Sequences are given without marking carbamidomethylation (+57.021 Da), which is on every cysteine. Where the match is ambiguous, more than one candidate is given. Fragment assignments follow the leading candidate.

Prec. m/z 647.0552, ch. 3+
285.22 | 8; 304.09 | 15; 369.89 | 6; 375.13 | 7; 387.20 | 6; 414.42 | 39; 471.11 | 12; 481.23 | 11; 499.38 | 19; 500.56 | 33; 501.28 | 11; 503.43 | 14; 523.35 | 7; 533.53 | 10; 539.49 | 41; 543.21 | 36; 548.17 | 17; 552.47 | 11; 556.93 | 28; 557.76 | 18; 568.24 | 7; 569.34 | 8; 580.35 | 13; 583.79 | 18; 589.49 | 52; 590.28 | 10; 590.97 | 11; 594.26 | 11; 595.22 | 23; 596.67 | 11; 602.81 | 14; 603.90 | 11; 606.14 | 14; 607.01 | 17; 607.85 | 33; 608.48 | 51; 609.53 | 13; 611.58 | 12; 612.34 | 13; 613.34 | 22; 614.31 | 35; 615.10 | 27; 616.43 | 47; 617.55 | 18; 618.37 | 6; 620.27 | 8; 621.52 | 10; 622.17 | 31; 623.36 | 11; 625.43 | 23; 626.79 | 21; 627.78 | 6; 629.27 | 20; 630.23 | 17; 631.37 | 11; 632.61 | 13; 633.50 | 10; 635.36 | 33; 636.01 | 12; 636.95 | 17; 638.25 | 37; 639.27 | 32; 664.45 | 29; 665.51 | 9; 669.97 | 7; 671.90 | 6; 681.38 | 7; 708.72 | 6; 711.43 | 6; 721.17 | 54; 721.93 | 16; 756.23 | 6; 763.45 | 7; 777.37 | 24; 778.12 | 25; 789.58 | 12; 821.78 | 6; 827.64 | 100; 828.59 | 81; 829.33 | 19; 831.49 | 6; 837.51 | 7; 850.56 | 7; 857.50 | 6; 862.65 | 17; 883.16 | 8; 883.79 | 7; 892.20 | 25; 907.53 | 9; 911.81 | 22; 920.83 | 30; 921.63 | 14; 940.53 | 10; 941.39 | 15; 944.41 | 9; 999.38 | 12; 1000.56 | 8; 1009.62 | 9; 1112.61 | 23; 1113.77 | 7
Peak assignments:
  304.09 y2 +ER
  375.13 y3 +A
  503.43 y4 +K
  616.43 y5 +L
  827.64 y7 +PN
  414.42 y7^2
  940.53 y8 +L
  539.49 y9^2 +H
  607.85 y10^2 +H
  664.45 y11^2 +L
  721.17 y12^2 +L
  777.37 y13^2 +L
  892.20 y15^2 +QT
  920.83 y16^2 +G
  614.31 y16^3
  285.22 b3 +VGQ
  499.38 b5 +TL
  612.34 b6 +L
  862.65 b8 +LH
  500.56 b9^2 +H
  1112.61 b10 +L
  556.93 b10^2
  481.23 b5-H2O or y12^3
  617.55 y5 iso1
  1113.77 b10 iso1
Leading candidate: VGQTLLLHHLPNLKAER (0.99)
Mods: none | Precursor mass error: +14.1 ppm | Explained intensity: 37% | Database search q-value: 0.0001 | Measured neutral mass: 1938.144 Da | Stretches of unproven order: P11-N12, E16-R17

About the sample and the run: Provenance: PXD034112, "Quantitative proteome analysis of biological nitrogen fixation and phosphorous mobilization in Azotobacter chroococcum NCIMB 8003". Cells washed in phosphate buffer, sonicated, proteins precipitated with 2D Clean-Up kit, resuspended in urea buffer; label-free LC-MS/MS on Orbitrap Fusion. Recorded for this sample: organism: Azotobacter chroococcum; strain: NCIMB 8003; material: cells. Digestion was done with trypsin. The measurements used Orbitrap Fusion as the mass spectrometer and CID for fragmentation. Fragment tolerance: 0.5 m/z.